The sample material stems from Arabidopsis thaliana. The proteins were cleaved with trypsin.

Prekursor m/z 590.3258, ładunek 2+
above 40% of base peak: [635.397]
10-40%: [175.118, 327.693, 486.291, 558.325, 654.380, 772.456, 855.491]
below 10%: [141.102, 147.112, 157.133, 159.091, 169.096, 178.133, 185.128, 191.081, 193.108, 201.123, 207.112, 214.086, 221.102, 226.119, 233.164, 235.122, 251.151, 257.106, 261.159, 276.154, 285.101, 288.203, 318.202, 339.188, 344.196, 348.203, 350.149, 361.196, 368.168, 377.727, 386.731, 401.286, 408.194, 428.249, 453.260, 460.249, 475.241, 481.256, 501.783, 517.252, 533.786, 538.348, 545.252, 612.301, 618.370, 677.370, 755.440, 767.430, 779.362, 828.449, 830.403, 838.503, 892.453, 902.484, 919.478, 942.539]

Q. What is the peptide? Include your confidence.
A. LFM[+15.9949]HPHIIR (98%)

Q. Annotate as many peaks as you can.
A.
  175.118 y(1)
  233.164 a(2)
  251.151 HI internal
  257.106 M[+15.9949]H-CO internal
  261.159 b(2)
  285.101 M[+15.9949]H internal
  288.203 y(2)
  318.202 y(5)++
  344.196 b(3)-CH4SO
  348.203 PHI internal
  386.731 y(6)++
  401.286 y(3)
  408.194 b(3)
  428.249 y(7)-CH4SO++
  460.249 y(7)++
  481.256 b(4)-CH4SO
  501.783 y(8)-CH4SO++
  533.786 y(8)++
  538.348 y(4)
  545.252 b(4)
  558.325 precursor-CH4SO++
  618.370 y(5)-NH3
  635.397 y(5)
  772.456 y(6)
  779.362 b(6)
  828.449 b(7)-CH4SO
  855.491 y(7)-CH4SO
  892.453 b(7)